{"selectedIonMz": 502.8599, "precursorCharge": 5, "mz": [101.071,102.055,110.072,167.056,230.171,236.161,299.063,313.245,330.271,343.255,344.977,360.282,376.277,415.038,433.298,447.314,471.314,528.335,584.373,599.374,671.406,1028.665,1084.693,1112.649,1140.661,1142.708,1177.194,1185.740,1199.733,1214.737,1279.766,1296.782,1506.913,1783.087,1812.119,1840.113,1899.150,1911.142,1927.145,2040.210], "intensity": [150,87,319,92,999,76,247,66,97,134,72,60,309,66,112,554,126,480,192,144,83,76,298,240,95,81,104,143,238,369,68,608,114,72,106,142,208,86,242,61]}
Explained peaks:
y1	376.277
y2	433.298
b6	1112.649
imm Q	101.071
imm E	102.055
imm H	110.072
tag ion	230.171
Top candidate: [TMT6plex]-THTGEK[TMT6plex]PYEC[Carbamidomethyl]QQC[Carbamidomethyl]GK[TMT6plex]
Est. probability: 0.60
Competing matches: something unlisted (0.40)

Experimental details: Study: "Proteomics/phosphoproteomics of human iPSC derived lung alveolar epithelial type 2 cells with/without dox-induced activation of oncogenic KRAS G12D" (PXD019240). The sample was taken from Homo sapiens. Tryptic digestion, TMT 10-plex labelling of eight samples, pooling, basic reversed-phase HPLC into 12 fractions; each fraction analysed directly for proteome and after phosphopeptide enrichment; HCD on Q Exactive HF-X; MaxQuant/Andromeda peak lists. Recorded for this sample: strain: iPSC line with NKX2-1 GFP and SFTPC tdTomato reporters; material: iPSC-derived alveolar epithelial type 2 cells; genotype: doxycycline-inducible KRAS G12D in AAVS1; extract: whole proteome; tmt mix: doxycycline vs vehicle. Digestion protease: trypsin. Data were collected on Q Exactive HF-X. Multiply charged fragments may be listed at their singly charged m/z, since the data were charge-deconvoluted.